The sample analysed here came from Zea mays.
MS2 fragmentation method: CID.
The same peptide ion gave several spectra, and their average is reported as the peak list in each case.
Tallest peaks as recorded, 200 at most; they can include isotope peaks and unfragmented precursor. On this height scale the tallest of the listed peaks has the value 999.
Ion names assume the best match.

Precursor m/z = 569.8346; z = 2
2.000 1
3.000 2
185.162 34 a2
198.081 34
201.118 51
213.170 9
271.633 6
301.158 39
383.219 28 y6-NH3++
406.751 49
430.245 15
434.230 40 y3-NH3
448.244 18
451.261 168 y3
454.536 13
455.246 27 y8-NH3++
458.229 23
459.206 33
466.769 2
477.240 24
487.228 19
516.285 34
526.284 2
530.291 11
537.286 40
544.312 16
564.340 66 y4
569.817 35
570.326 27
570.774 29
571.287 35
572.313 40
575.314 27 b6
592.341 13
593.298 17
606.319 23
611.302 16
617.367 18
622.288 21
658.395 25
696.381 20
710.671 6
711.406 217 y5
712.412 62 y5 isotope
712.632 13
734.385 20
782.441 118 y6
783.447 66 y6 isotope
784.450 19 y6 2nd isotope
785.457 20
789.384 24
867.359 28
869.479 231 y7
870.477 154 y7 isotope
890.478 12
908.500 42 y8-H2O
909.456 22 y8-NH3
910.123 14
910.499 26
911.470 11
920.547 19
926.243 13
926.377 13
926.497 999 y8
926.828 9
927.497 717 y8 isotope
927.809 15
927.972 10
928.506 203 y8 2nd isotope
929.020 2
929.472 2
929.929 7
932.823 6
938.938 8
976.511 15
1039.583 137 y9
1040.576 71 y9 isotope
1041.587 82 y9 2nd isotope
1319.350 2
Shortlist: {"VLGSAFLYLR": "99%"}
Modifications: none
Formula: C55H87N13O13
Calculated monoisotopic mass: 1137.6546 Da